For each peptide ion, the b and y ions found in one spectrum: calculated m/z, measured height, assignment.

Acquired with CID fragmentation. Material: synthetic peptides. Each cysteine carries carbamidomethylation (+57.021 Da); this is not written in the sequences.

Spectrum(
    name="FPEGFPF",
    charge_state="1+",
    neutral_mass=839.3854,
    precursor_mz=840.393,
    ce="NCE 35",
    ions=[(245.128, 2, "b2"), (263.139, 5, "y2"), (374.171, 7, "b3"), (410.207, 2, "y3"), (431.193, 14, "b4"), (467.229, 2, "y4"), (578.261, 100, "b5"), (596.271, 1, "y5"), (675.314, 7, "b6"), (693.324, 7, "y6")]
)

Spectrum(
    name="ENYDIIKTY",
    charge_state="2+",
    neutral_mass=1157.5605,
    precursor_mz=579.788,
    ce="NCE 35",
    ions=[(182.081, 12, "y1"), (244.093, 5, "b2"), (283.129, 36, "y2"), (407.156, 4, "b3"), (411.224, 100, "y3"), (458.245, 10, "y7 2+"), (489.251, 6, "b8 2+"), (515.266, 1, "y8 2+"), (522.183, 4, "b4"), (524.308, 72, "y4"), (635.267, 15, "b5"), (637.392, 18, "y5"), (748.351, 22, "b6"), (752.419, 22, "y6"), (876.446, 14, "b7"), (915.482, 14, "y7"), (977.494, 16, "b8")]
)

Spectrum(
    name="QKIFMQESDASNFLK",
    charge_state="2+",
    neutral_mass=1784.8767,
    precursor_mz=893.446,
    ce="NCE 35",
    ions=[(370.245, 25, "b3"), (407.265, 17, "y3"), (517.313, 17, "b4"), (521.308, 17, "y4"), (608.340, 29, "y5"), (633.295, 12, "b11 2+"), (635.293, 8, "y11 2+"), (648.354, 17, "b5"), (679.377, 100, "y6"), (690.317, 8, "b12 2+"), (763.851, 12, "b13 2+"), (765.369, 17, "y13 2+"), (776.412, 8, "b6"), (794.404, 21, "y7"), (820.393, 33, "b14 2+"), (829.416, 88, "y14 2+"), (881.436, 62, "y8"), (992.487, 12, "b8"), (1010.479, 71, "y9"), (1107.514, 29, "b9"), (1138.537, 62, "y10"), (1178.551, 4, "b10"), (1265.583, 8, "b11"), (1269.578, 58, "y11"), (1379.626, 8, "b12"), (1416.646, 67, "y12"), (1526.694, 4, "b13"), (1529.730, 46, "y13"), (1639.778, 4, "b14")]
)

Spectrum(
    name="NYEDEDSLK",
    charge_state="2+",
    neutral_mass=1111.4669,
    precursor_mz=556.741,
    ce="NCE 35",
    ions=[(278.114, 28, "b2"), (347.229, 3, "y3"), (407.156, 12, "b3"), (462.256, 4, "y4"), (499.719, 16, "y8 2+"), (522.183, 2, "b4"), (591.298, 4, "y5"), (651.226, 2, "b5"), (706.325, 30, "y6"), (766.253, 2, "b6"), (835.368, 100, "y7"), (966.369, 2, "b8"), (998.431, 2, "y8")]
)

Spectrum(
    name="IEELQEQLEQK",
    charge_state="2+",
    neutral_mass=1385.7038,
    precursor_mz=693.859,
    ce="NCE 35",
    ions=[(243.134, 34, "b2"), (275.171, 15, "y2"), (372.177, 35, "b3"), (387.703, 3, "y6 2+"), (404.214, 42, "y3"), (451.733, 2, "y7 2+"), (485.261, 36, "b4"), (508.275, 4, "y8 2+"), (517.298, 61, "y4"), (572.796, 14, "y9 2+"), (613.319, 32, "b5"), (637.317, 11, "y10 2+"), (645.357, 44, "y5"), (742.362, 24, "b6"), (774.399, 92, "y6"), (870.420, 37, "b7"), (902.458, 100, "y7"), (983.504, 48, "b8"), (1015.542, 52, "y8"), (1112.547, 59, "b9"), (1144.584, 82, "y9"), (1240.606, 36, "b10"), (1273.627, 4, "y10")]
)

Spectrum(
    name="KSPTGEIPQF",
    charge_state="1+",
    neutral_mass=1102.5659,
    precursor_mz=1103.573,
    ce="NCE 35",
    ions=[(391.198, 9, "y3"), (471.256, 1, "b5"), (504.282, 3, "y4"), (600.299, 7, "b6"), (713.383, 100, "b7"), (810.436, 3, "b8"), (888.446, 23, "y8"), (938.494, 15, "b9"), (975.478, 10, "y9")]
)

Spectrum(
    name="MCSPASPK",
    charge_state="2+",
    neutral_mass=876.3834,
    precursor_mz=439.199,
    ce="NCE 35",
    ions=[(244.166, 7, "y2"), (292.078, 47, "b2"), (331.198, 4, "y3"), (373.679, 8, "y7 2+"), (379.110, 9, "b3"), (499.287, 20, "y5"), (547.200, 1, "b5"), (586.320, 100, "y6"), (634.232, 3, "b6"), (746.350, 31, "y7")]
)

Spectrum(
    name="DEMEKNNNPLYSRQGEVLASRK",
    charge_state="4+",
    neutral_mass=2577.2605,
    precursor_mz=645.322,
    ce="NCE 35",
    ions=[(245.077, 8, "b2"), (287.687, 3, "y5 2+"), (337.221, 4, "y6 2+"), (376.117, 2, "b3"), (390.246, 3, "y3"), (430.253, 1, "y8 2+"), (461.283, 15, "y4"), (465.256, 3, "y12 3+"), (488.195, 7, "b8 2+"), (505.160, 2, "b4"), (535.302, 32, "y14 3+"), (536.722, 10, "b9 2+"), (572.333, 4, "y10 2+"), (573.930, 3, "b14 3+"), (574.367, 12, "y5"), (593.264, 4, "b10 2+"), (611.331, 1, "y16 3+"), (615.849, 20, "y11 2+"), (633.255, 8, "b5"), (668.974, 1, "b17 3+"), (673.436, 3, "y6"), (674.796, 2, "b11 2+"), (692.043, 11, "y18 3+"), (697.381, 100, "y12 2+"), (718.312, 2, "b12 2+"), (730.348, 2, "b19 3+"), (735.057, 14, "y19 3+"), (747.298, 1, "b6"), (753.923, 17, "y13 2+"), (778.738, 17, "y20 3+"), (802.478, 70, "y7"), (811.392, 3, "b21 3+"), (859.500, 3, "y8"), (860.391, 2, "b14 2+"), (861.341, 4, "b7"), (953.423, 13, "b16 2+"), (973.514, 1, "y17 2+"), (975.384, 14, "b8"), (1002.958, 13, "b17 2+")]
)

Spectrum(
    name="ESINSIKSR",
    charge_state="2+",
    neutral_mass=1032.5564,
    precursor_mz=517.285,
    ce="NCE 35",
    ions=[(175.119, 14, "y1"), (217.082, 8, "b2"), (262.151, 58, "y2"), (295.685, 6, "y5 2+"), (330.166, 3, "b3"), (352.706, 38, "y6 2+"), (390.246, 88, "y3"), (409.248, 77, "y7 2+"), (444.209, 13, "b4"), (452.764, 86, "y8 2+"), (503.330, 46, "y4"), (531.241, 3, "b5"), (590.362, 86, "y5"), (644.325, 3, "b6"), (704.405, 100, "y6"), (772.420, 1, "b7"), (817.489, 16, "y7"), (859.452, 5, "b8"), (904.521, 1, "y8")]
)

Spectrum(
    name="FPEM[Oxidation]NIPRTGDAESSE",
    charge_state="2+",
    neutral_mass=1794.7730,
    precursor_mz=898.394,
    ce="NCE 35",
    ions=[(322.124, 1, "y3"), (374.171, 6, "b3"), (521.206, 2, "b4"), (522.204, 4, "y5"), (635.249, 4, "b5"), (637.231, 5, "y6"), (638.294, 6, "y12 2+"), (673.314, 3, "b12 2+"), (694.253, 3, "y7"), (711.812, 1, "y13 2+"), (737.835, 18, "b13 2+"), (748.333, 21, "b6"), (776.333, 2, "y14 2+"), (781.351, 11, "b14 2+"), (795.300, 3, "y8"), (824.860, 34, "y15 2+"), (845.386, 2, "b7"), (951.401, 4, "y9"), (1001.487, 4, "b8"), (1048.454, 100, "y10"), (1102.535, 3, "b9"), (1159.556, 1, "b10"), (1161.538, 7, "y11"), (1274.583, 9, "b11"), (1275.581, 14, "y12"), (1345.620, 3, "b12"), (1422.617, 4, "y13"), (1474.663, 2, "b13"), (1551.659, 3, "y14")]
)

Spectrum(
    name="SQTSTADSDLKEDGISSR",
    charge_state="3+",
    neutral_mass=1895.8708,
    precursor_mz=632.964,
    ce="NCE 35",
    ions=[(216.098, 8, "b2"), (317.146, 2, "b3"), (349.183, 1, "y3"), (502.772, 12, "y9 2+"), (519.289, 4, "y5"), (603.802, 5, "y11 2+"), (661.315, 4, "y12 2+"), (689.802, 2, "b13 2+"), (696.834, 8, "y13 2+"), (747.358, 10, "y14 2+"), (763.358, 3, "y7"), (790.874, 43, "y15 2+"), (841.397, 100, "y16 2+")]
)